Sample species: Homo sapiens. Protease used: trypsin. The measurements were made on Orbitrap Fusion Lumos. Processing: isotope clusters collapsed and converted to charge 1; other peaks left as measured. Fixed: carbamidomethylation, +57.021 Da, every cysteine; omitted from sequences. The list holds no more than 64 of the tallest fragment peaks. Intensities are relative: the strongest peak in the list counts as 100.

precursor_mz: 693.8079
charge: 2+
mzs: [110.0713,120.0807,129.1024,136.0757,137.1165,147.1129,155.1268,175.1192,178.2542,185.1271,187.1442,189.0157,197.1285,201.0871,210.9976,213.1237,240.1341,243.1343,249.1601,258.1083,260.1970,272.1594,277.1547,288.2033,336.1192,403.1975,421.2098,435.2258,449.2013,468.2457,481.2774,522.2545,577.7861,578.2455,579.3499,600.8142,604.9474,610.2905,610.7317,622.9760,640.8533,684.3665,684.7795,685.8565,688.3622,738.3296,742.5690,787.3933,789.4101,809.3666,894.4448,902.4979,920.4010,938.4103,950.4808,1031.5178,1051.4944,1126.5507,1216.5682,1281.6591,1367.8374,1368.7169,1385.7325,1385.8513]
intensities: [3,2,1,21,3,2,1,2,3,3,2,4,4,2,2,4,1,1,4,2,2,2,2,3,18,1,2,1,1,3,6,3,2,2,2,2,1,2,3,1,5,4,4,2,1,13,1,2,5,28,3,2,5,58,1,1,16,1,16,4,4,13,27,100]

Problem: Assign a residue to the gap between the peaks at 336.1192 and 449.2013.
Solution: They sit 113.0821 apart, and that matches leucine or isoleucine (L/I) (residue mass 113.0841).

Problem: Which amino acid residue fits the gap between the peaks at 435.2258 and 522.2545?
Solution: The match is serine (S): gap 87.0287, residue mass 87.0320.

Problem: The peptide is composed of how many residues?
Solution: It has 12 residues.

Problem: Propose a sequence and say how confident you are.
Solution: GDYIEAESSYSR(+10)
Confidence: 0.99

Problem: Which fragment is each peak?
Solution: Y immonium 136.0757 | y1 185.1271 | y2 272.1594 | b3 336.1192 | a4 421.2098 | y3 435.2258 | b4 449.2013 | y4 522.2545 | b5 578.2455 | y6 738.3296 | y7 809.3666 | y8-18 920.4010 | y8 938.4103 | y9 1051.4944

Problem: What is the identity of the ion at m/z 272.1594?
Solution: The peak at m/z 272.1594 is the ion y2, which here means the last 2 residues (SR), charge 1+.

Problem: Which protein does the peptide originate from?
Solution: Tetratricopeptide repeat protein 1 (TTC1, Q99614), residues 130 to 141.

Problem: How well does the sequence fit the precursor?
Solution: The calculated value is m/z 693.8060, and the resulting error is +2.7 ppm.